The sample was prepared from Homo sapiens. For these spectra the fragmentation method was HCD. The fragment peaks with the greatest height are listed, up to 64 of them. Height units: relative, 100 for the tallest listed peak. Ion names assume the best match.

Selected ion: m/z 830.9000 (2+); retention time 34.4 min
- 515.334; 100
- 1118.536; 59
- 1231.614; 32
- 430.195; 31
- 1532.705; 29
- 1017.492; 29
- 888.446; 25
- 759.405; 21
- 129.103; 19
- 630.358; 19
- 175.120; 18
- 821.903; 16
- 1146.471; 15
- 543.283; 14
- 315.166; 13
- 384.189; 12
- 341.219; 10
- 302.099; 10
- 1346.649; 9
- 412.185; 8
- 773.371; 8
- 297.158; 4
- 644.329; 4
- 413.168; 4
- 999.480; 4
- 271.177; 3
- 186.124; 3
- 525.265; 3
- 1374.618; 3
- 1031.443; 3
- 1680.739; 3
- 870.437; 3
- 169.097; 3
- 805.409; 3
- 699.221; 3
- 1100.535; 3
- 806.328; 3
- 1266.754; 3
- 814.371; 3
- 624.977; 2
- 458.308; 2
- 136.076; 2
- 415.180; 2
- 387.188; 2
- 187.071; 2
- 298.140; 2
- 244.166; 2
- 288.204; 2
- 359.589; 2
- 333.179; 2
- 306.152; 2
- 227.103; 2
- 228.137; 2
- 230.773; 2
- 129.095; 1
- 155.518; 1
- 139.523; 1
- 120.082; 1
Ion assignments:
175.120	y1
288.204	y2
458.308	y4
515.334	y5
630.358	y6
759.405	y7
888.446	y8
1017.492	y9
1118.536	y10
1231.614	y11
1346.649	y12
1532.705	y14
186.124	b2
315.166	b3
430.195	b4
543.283	b5
644.329	b6
773.371	b7
387.188	b7 2+
1031.443	b9
1146.471	b10
271.177	y2-NH3
870.437	y8-H2O
999.480	y9-H2O
1100.535	y10-H2O
169.097	b2-NH3
297.158	b3-H2O
298.140	b3-NH3
412.185	b4-H2O
413.168	b4-NH3
525.265	b5-H2O
821.903	prec-H2O 2+
187.071	GE internal
228.137	GGI internal
302.099	GED internal
341.219	GGII internal
415.180	GEDL internal
Peptide matches:
  KGEDLTEEEDGGIIR, 0.90
Modifications: none | Theoretical neutral mass: 1659.7952 Da | Precursor error: -5.8 ppm | Intensity explained: 88% | Bonds covered: 13 of 14 | Order not shown by the fragments: G12-I13